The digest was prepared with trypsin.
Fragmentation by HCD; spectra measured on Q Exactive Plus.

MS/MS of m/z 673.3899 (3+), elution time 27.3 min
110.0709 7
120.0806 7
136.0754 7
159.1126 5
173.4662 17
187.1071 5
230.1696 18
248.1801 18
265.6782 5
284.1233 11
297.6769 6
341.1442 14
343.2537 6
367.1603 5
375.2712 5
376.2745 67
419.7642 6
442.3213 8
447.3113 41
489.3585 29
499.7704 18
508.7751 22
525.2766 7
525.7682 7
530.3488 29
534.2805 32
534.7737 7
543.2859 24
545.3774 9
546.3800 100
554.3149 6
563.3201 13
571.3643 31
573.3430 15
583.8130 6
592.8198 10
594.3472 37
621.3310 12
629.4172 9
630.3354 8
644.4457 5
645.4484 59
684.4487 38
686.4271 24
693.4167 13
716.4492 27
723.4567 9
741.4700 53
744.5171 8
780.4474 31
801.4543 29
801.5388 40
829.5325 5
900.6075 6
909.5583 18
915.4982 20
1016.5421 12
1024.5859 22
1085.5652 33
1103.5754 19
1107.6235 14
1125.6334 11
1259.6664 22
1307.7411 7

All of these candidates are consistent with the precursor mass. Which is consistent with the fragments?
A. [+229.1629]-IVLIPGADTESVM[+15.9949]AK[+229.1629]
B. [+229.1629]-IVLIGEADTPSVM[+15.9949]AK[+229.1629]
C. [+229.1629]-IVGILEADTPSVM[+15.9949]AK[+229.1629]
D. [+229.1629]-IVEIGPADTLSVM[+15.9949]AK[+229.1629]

D, [+229.1629]-IVEIGPADTLSVM[+15.9949]AK[+229.1629]. Counting the matched b and y ions gives 8 for A, 8 for B, 8 for C and 14 for D.

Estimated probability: 99%
What each peak is: 376.27: y1, 741.47: b5, 447.31: y2, 684.45: b4, 594.35: y3, 571.36: b3, 780.45: y5, 530.35: y3-CH4SO, 716.45: y5-CH4SO, 1024.59: b8, 230.17: intact tag, 909.56: b7, 341.14: internal GPAD, 1107.62: b9-H2O, 693.42: y4, 1125.63: b9, 284.12: internal PAD, 629.42: y4-CH4SO, 723.46: b5-H2O, 442.32: b2, 1307.74: b11-H2O, 343.25: b1, 297.68: y3^2+, 829.53: y6-CH4SO, 265.68: y3-CH4SO^2+